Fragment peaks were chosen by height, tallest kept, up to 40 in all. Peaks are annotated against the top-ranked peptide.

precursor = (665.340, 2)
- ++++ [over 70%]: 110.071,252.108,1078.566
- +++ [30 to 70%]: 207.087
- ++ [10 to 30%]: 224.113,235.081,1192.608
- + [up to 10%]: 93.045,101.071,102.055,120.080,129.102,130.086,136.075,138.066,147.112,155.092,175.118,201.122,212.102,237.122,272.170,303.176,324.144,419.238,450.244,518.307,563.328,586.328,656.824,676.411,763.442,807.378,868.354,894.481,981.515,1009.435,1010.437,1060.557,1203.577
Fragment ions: 175.118 [y1] | 303.176 [y3] | 450.244 [y4] | 563.328 [y5] | 676.411 [y6] | 763.442 [y7] | 894.481 [y8] | 981.515 [y9] | 1078.566 [y10] | 1192.608 [y11] | 252.108 [b2] | 1060.557 [y10-H2O] | 235.081 [b2-NH3] | 224.113 [a2] | 656.824 [parent-NH3++] | 201.122 [int. SI] | 212.102 [int. NP] | 110.071 [immonium H] | 120.080 [immonium F]
Leading candidate: HNPSMSILFAGR
Chance of being right: 99%
Other candidates: none close
Elemental formula: C58H92N18O16S | Matched intensity: 77% | Bonds covered: 10 of 11 | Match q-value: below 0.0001
Likely co-fragmented peptide: WHSAAEEGLSDC(cam)EVFPR/3 at m/z 663.96, with 272.170 [y2] | 324.144 [b2] | 419.238 [y3] | 518.307 [y4] | 807.378 [y6] | 868.354 [b8] | 1009.435 [y8]

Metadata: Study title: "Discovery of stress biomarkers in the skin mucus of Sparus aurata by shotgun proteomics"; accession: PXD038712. organism=Sparus aurata. Sample conditions: material: skin mucus; treatment: hypoxia. The peptides result from digestion with trypsin. Mass spectrometer: Q Exactive.